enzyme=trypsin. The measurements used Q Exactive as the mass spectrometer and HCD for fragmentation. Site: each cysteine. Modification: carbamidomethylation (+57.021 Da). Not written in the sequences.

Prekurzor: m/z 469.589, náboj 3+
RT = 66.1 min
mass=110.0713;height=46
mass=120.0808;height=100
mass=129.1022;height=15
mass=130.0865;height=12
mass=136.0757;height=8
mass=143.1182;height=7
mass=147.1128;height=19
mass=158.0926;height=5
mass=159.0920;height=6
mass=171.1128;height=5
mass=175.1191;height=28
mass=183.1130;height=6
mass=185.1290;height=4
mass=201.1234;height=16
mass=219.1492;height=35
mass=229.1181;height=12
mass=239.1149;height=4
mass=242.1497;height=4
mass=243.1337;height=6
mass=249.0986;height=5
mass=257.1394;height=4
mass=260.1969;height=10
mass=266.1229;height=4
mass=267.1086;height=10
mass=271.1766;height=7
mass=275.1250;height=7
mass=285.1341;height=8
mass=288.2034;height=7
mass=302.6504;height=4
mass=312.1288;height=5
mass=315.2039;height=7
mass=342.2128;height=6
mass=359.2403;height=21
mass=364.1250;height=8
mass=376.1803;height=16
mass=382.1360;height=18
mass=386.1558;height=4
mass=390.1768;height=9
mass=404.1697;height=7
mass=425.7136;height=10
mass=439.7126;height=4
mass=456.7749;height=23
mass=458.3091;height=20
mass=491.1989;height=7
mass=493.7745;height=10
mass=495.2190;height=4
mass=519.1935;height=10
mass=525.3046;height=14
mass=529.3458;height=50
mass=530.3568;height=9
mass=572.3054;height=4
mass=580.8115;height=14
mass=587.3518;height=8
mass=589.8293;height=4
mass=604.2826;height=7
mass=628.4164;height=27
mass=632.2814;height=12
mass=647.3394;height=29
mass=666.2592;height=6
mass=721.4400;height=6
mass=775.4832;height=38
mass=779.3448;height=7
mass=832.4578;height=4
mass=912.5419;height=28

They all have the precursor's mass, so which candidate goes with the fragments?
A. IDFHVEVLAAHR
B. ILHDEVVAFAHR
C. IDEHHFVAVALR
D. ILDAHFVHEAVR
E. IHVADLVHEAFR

Answer: C

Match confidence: very high
Ions assigned:
y1 +R	175.1191
y2 +L	288.2034
y3 +A	359.2403
y4 +V	458.3091
y5 +A	529.3458
y6 +V	628.4164
y7 +F	775.4832
y8 +H	912.5419
y8(2+)	456.7749
y9(2+) +H	525.3046
y10(2+) +E	589.8293
y11(2+) +D	647.3394
b2 +ID	229.1181
b4 +EH	495.2190
b5 +H	632.2814
b6 +F	779.3448
b6(2+)	390.1768
b7(2+) +V	439.7126
y1-NH3	158.0926
y2-NH3	271.1766
y3-NH3	342.2128
a2	201.1234
a5	604.2826
internal-VA-CO	143.1182
internal-VA	171.1128
internal-AL	185.1290
internal-EH-CO	239.1149
internal-AVA	242.1497
internal-EH-H2O	249.0986
internal-HF-CO	257.1394
internal-EH	267.1086
internal-HH	275.1250
internal-HF	285.1341
internal-DEH-H2O	364.1250
internal-DEH	382.1360
internal-EHH-H2O	386.1558
internal-EHH	404.1697
internal-DEHH	519.1935
imm H	110.0713
imm F	120.0808